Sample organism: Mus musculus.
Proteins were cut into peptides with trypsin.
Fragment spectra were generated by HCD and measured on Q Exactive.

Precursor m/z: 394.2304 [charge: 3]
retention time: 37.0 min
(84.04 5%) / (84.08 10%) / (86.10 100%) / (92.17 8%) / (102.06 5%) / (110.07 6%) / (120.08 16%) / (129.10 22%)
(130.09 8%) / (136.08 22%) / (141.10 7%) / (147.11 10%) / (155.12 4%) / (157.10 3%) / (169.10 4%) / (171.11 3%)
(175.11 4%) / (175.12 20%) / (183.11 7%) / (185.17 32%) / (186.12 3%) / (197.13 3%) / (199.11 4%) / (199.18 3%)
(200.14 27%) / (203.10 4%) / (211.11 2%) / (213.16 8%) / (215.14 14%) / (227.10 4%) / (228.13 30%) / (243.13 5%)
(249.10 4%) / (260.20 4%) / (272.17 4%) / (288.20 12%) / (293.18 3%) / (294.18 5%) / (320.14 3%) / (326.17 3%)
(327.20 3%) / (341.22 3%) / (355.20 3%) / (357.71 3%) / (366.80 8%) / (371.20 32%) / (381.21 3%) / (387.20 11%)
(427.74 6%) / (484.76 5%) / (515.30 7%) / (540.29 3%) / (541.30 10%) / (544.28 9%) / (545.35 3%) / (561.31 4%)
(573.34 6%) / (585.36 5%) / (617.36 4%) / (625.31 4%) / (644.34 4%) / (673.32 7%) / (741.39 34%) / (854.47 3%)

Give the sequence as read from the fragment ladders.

Precursor: m/z 394.2304; charge: 3+; neutral mass: 1179.669 Da.

y ions in order from the C-terminus, measured from water plus a proton (19.018):
y1 175.12: +156.10 = R
y3 387.20: +212.08 = perhaps D + P (order unknown)
y4 515.30: +128.10 = K
y5 644.34: +129.04 = E
y6 741.39: +97.05 = P
y7 854.47: +113.08 = L/I
What remains between the final y ion and the whole peptide (MH+)? 326.21 = a gap (residues unknown)

b-ion ladder, read starting at the N-terminus, from a single proton (1.007):
b2 213.16: +212.15 = perhaps L/I + V (order unknown)
b3 327.20: +114.04 = N

These singly charged ions give only part of the sequence: <gap 212.15>NLPEK<gap 212.08>R. Read L as L or I.

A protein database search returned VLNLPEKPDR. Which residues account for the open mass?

- VL: calculated 212.152, observed 212.15
- PD: calculated 212.080, observed 212.08
The peptide's calculated mass is 1179.661 Da.

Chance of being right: 99%
Fragment matches: 86.10 imm L/I, 741.39 y6, 371.20 y6 2+, 185.17 a2, 228.13 int LN, 200.14 int LN-CO, 175.12 y1, 387.20 y3, 84.08 imm K-NH3, 541.30 y9 2+, 213.16 b2, 515.30 y4, 427.74 y7 2+, 484.76 y8 2+, 102.06 imm E, 84.04 imm E-H2O, 644.34 y5, 199.11 int PE-CO, 227.10 int PE, 355.20 int PEK, 854.47 y7, 341.22 int LNL, 327.20 b3